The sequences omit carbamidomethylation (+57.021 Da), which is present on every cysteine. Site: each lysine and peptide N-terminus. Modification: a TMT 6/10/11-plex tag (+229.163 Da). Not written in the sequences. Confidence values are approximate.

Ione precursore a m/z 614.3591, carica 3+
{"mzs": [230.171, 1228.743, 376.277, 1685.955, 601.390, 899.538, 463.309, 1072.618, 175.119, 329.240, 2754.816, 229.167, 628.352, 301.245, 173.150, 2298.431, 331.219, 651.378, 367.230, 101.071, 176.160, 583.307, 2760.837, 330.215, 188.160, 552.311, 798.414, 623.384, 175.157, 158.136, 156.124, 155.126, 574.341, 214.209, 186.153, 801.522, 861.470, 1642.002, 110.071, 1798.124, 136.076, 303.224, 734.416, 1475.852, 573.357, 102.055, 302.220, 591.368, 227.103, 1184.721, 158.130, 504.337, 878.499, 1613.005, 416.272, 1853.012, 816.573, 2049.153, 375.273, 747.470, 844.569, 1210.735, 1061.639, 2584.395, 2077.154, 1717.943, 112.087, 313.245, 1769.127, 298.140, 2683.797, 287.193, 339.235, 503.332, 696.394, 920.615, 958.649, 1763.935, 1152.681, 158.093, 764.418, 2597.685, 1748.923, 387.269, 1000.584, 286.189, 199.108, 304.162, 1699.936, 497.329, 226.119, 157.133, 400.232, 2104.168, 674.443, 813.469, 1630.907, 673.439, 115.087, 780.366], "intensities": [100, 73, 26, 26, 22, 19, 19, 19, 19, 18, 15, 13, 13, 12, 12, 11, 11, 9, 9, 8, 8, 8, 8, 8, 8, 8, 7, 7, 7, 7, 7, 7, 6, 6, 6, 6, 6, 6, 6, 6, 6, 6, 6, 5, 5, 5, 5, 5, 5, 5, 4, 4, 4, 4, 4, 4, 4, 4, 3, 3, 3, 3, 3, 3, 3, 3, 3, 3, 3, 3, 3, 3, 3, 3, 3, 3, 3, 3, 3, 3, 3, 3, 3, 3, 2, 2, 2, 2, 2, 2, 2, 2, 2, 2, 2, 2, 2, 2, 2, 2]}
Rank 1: HSEIVGLESQKR
Reliability: 0.90
Modified residues: only the fixed ones; Formula: C74[13C]8H139N21[15N]2O24; Source protein: Chromodomain-helicase-DNA-binding protein 6 (CHD6, Q8TD26); Residues: 2644-2655; Neutral mass: 1840.055 Da; Order not fixed by the main ion series: S2-E3, V5-E8, S9-K11
Fragment matches: 230.171: tag ion; 175.119: y1; 367.230: b1; 101.071: imm Q; 583.307: b3; 110.071: imm H; 102.055: imm E; 747.470: y4; 112.087: imm R-NH3; 339.235: a1; 696.394: b4; 158.093: y1-NH3

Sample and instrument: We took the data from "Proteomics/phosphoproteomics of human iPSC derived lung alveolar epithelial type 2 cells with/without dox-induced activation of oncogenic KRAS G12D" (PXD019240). The sample analysed here came from Homo sapiens. Experimental condition: strain: iPSC line with NKX2-1 GFP and SFTPC tdTomato reporters; material: iPSC-derived alveolar epithelial type 2 cells; genotype: doxycycline-inducible KRAS G12D in AAVS1; extract: whole proteome; tmt mix: doxycycline vs vehicle. Proteolysis: trypsin. The peptides were measured on Q Exactive HF-X. These are deconvoluted peaks, so an ion of higher charge, the precursor included, can appear at its 1+ m/z.